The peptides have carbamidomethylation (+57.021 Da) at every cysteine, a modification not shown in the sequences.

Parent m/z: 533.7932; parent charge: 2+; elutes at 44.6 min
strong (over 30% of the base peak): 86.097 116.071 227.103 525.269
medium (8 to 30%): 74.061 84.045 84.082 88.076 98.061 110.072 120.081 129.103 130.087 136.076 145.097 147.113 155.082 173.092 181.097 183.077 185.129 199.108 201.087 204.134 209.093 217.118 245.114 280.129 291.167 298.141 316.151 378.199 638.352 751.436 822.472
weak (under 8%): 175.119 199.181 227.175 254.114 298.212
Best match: [Acetyl]-TTALIFSSGK
Probability correct: 85%
PTMs: acetylation on the N-terminus
Theoretical neutral mass: 1065.5706 Da
Precursor mass error: +1.1 ppm
Bond coverage: 8 of 9
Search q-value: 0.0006
Neutral mass: 1065.572 Da
Ions assigned: T immonium = 74.061; K-NH3 immonium = 84.082; L/I immonium = 86.097; a(1)+ = 116.071; F immonium = 120.081; y(1)-H2O+ = 129.103; y(1)-NH3+ = 130.087; internal TA-CO = 145.097; y(1)+ = 147.113; internal TA-H2O = 155.082; internal TA = 173.092; internal AL = 185.129; internal LI-CO = 199.181; y(2)+ = 204.134; a(2)+ = 217.118; b(2)-H2O+ = 227.103; internal LI = 227.175; b(2)+ = 245.114; y(3)+ = 291.167; b(3)-H2O+ = 298.141; internal ALI = 298.212; b(3)+ = 316.151; y(4)+ = 378.199; y(5)+ = 525.269; y(6)+ = 638.352; y(7)+ = 751.436; y(8)+ = 822.472

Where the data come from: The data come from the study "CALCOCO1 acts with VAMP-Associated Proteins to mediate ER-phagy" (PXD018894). The specimen is from Homo sapiens. Sample details: strain: Flp-In T-REx HEK293; material: cell lysate; genotype: stable expression of EGFP-CALCOCO1; treatment: bait: EGFP-CALCOCO1; extract: GFP immunoprecipitate. The proteins were cleaved with trypsin. The instrument in this experiment was Q Exactive; ions were fragmented by HCD.